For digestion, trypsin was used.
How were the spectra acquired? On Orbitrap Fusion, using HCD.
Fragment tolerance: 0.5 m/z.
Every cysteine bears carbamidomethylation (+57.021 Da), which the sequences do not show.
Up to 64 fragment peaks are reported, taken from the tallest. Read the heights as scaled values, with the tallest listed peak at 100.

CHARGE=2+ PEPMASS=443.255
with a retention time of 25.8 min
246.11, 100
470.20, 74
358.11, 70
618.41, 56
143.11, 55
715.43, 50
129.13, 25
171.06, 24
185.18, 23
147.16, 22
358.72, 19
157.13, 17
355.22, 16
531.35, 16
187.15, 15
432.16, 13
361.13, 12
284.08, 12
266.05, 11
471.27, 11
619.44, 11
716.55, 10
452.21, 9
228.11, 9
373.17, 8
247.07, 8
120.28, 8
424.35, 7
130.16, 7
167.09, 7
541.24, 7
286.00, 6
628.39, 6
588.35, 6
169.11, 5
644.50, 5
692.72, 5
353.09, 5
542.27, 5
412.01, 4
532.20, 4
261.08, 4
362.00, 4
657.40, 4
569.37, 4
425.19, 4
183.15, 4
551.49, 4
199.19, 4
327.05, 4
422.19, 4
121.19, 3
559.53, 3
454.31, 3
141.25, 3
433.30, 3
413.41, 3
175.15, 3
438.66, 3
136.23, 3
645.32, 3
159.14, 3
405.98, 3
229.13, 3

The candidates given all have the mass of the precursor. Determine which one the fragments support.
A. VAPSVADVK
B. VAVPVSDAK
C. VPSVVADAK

A, which is VAPSVADVK.

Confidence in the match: 0.99
Peak assignments: 147.16: y1; 246.11: y2; 361.13: y3; 432.16: y4; 531.35: y5; 618.41: y6; 715.43: y7; 358.11: y7++; 171.06: b2; 355.22: b4; 454.31: b5; 129.13: y1-H2O; 228.11: y2-H2O; 143.11: a2; 362.00: y3 isotope; 433.30: y4 isotope; 532.20: y5 isotope; 619.44: y6 isotope; 716.55: y7 isotope